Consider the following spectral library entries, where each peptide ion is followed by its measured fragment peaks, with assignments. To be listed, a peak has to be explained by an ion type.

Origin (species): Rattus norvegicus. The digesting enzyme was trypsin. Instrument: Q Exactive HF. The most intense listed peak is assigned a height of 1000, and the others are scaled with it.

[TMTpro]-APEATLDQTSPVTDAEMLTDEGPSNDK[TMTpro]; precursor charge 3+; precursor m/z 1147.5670
169.1334(131) PV-CO internal
197.1284(112) PV internal
298.1761(104) PVT internal
305.2143(112) intact tag
376.2514(517) b1
413.2029(205) PVTD internal
451.3198(433) y1
484.2405(127) PVTDA internal
566.3467(253) y2
602.3472(189) b3
613.2823(292) PVTDAE internal
673.3840(283) b4
680.3898(220) y3
756.4213(169) b5-H2O
767.4213(108) y4
774.4314(438) b5
864.4741(862) y5
869.5046(159) b6-H2O
887.5153(447) b6
921.4954(1000) y6
1002.5416(571) b7
1032.5219(168) y7-H2O
1050.5378(348) y7
1130.6023(372) b8
1165.5653(414) y8
1213.6372(370) b9-H2O
1231.6498(628) b9
1248.5955(102) y9-H2O
1266.6133(563) y9
1290.6851(94) a10
1300.6700(667) b10-H2O
1318.6807(870) b10
1379.6976(253) y10
1510.7371(131) y11
1514.8020(204) b12
1801.9135(85) b15
Assignment confidence: 0.99